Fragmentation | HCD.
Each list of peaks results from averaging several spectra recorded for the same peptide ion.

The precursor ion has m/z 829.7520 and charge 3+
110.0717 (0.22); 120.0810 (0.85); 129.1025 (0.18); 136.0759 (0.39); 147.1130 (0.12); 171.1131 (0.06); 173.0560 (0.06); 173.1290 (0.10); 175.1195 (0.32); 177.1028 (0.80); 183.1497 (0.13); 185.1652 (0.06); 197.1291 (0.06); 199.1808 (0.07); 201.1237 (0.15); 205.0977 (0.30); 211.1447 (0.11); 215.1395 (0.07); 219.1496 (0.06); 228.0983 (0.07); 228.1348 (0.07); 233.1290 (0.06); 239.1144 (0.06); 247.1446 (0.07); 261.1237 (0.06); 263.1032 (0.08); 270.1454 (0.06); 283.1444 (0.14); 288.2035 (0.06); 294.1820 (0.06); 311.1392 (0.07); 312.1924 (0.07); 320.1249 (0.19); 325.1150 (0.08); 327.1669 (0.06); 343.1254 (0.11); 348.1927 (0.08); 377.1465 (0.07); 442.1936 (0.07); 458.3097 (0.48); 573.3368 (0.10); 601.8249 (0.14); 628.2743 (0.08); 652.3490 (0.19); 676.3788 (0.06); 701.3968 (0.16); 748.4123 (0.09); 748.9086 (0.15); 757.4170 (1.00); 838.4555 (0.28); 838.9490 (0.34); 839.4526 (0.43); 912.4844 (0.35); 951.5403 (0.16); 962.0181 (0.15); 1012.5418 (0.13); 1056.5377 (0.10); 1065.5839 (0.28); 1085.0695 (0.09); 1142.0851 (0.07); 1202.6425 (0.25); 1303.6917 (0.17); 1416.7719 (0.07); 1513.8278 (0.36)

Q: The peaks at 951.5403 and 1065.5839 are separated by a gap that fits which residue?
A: Difference 114.0436, in line with asparagine (N) (residue mass 114.0429).

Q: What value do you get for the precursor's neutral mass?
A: 2486.234 Da [(m/z − 1.00728) × 3].

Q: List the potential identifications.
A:
  GFDGSTVFYPLTHNLHQDGILR | secure

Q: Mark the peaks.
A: y13^2 (757.4170), immonium F (120.0810), a2 (177.1028), y4 (458.3097), y14^2 13C (839.4526), immonium Y (136.0759), y13 (1513.8278), y15^2 (912.4844), y14^2 (838.9490), y1 (175.1195), b2 (205.0977), y7 (838.4555), y9 (1065.5839), y10 (1202.6425), immonium H (110.0717), y11^2 (652.3490), b3 (320.1249), y11 (1303.6917), y8 (951.5403), y6 (701.3968), int. TV (201.1237), y16^2 (962.0181), y13-NH3^2 (748.9086), y10^2 (601.8249), int. FY-CO (283.1444), int. PL-CO (183.1497), y17^2 (1012.5418), int. PL (211.1447), int. TV-CO (173.1290), y5 (573.3368), y13-H2O^2 (748.4123), int. TVF (348.1927), int. FD (263.1032), int. FY (311.1392), int. NL (228.1348), y12 (1416.7719), int. VF (247.1446), int. PLT (312.1924), y20^2 (1142.0851), b4 (377.1465), int. LT (215.1395), int. GI (171.1131), int. YP (261.1237), int. TH (239.1144), int. VF-CO (219.1496), int. YP-CO (233.1290), int. PLT-H2O (294.1820), y2 (288.2035), int. DG (173.0560), int. LT-H2O (197.1291), int. PLTHNL (676.3788)

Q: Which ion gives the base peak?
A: The peak at m/z 757.4170 is assigned to y13^2, which represents the last 13 residues (PLTHNLHQDGILR), charge 2+.

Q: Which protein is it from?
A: N5-carboxyaminoimidazole ribonucleotide synthase (purK, P09029), residues 169 to 190.

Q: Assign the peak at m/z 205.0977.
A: You are looking at b2 at m/z 205.0977, which corresponds to the first 2 residues (GF), charge 1+.